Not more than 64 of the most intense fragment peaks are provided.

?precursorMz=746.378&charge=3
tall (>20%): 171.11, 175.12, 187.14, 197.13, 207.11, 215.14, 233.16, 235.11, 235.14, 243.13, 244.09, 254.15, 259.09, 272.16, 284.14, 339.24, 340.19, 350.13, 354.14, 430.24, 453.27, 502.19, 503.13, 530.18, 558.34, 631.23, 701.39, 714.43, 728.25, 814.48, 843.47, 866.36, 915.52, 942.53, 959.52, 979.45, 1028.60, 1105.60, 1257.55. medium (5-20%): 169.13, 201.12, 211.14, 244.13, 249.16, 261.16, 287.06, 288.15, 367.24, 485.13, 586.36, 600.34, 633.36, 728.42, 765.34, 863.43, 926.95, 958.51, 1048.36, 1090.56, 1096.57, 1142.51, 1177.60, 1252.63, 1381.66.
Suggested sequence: GLTLEEVNEM(+15.99)YVEGVKPWK - 99%
Modified residues: oxidation on M10; Calculated monoisotopic mass: 2236.1086 Da; Explained intensity: 29%; Protein's organism: Saccharomyces cerevisiae
Explained peaks:
- y3+, 430.24
- y4+, 558.34
- y6+, 714.43
- y7+, 843.47
- y8+, 942.53
- y9+, 1105.60
- y10+, 1252.63
- y11+, 1381.66
- y15++, 926.95
- y18++, 1090.56
- b2+, 171.11
- b3+, 272.16
- y3-NH3++, 207.11
- b3-H2O+, 254.15
- b4-H2O+, 367.24

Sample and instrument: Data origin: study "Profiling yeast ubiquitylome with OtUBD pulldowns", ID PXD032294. The material is from Saccharomyces cerevisiae. Yeast grown in YPD to mid-log phase and lysed by cryogrinding with NEM. Lysate was native or urea-denatured, then pulled down with OtUBD or control resin and eluted with glycine pH 2.5. Proteins were MMTS-alkylated, trypsin-digested and analysed by LC-MS/MS on a Q Exactive. Sample conditions: material: whole cell lysate, affinity pulldown eluate; medium: YPD; time: mid-exponential phase. Proteolysis was carried out with trypsin. Note that the instrument was Q Exactive.